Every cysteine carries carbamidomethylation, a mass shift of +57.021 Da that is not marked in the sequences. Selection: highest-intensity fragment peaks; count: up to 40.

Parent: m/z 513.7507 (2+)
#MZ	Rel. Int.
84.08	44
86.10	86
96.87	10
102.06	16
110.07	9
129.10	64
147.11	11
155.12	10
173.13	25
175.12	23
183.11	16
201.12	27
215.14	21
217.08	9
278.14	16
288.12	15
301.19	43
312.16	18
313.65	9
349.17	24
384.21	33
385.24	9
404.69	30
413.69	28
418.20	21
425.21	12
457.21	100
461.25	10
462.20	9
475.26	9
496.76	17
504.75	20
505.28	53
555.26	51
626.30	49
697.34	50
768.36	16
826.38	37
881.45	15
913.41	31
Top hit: LSEAAHNER, probability 99%
Formula: C41H67N15O16
Precursor mass error: -2.1 ppm
Explained intensity: 65%
Bond coverage: 7 of 8
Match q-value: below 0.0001
Observed mass: 1025.487 Da
Residues the ladder does not order: N7-E8
Peak assignments:
imm. L/I 86.10
imm. E 102.06
imm. H 110.07
a2 173.13
y1 175.12
b2-H2O 183.11
b2 201.12
internal-SE 217.08
y4++ 278.14
internal-SEA 288.12
b3-H2O 312.16
y5++ 313.65
y6++ 349.17
y7-H2O++ 404.69
y7++ 413.69
y3 418.20
y8++ 457.21
prec-H2O++ 504.75
y4 555.26
y5 626.30
y6 697.34
y7 826.38
y8 913.41

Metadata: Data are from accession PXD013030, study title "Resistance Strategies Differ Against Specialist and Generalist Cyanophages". The sample: organism: Synechococcus; treatment: cyanophage infection. Digested with trypsin. Instrument used: Q Exactive. Fragmentation used: HCD.